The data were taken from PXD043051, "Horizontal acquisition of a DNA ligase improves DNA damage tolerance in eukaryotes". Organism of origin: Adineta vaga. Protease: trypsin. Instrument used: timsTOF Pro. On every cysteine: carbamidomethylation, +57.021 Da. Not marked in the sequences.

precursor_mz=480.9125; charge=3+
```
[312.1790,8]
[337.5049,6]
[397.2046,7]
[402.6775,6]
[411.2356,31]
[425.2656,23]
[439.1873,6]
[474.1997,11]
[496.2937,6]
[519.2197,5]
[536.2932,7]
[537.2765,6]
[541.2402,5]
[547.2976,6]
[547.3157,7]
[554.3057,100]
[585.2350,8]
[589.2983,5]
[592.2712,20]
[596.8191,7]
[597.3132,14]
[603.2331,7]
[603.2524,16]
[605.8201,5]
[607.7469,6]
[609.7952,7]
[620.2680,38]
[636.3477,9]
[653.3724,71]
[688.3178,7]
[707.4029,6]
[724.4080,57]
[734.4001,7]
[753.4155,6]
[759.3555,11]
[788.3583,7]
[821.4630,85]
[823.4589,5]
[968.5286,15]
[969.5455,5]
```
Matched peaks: y2 (312.1790) | y7(2+) (411.2356) | y3 (425.2656) | internal EQNF (519.2197) | y4-H2O (536.2932) | y4-NH3 (537.2765) | y4 (554.3057) | a5 (592.2712) | y10-H2O(2+) (596.8191) | y10-NH3(2+) (597.3132) | y10(2+) (605.8201) | b5 (620.2680) | y5-NH3 (636.3477) | y5 (653.3724) | y6 (724.4080) | b7 (788.3583) | y7 (821.4630) | y8 (968.5286)
ID: TEQNFPAVEIHR
Match confidence: near certain, 99%
PTMs: none
Calculated mass: 1439.7157 Da
Error: -0.0 ppm
Matched intensity: 76%
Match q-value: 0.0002
Measured neutral mass: 1439.716 Da
Order taken from the database: T1-E2, Q3-N4, H11-R12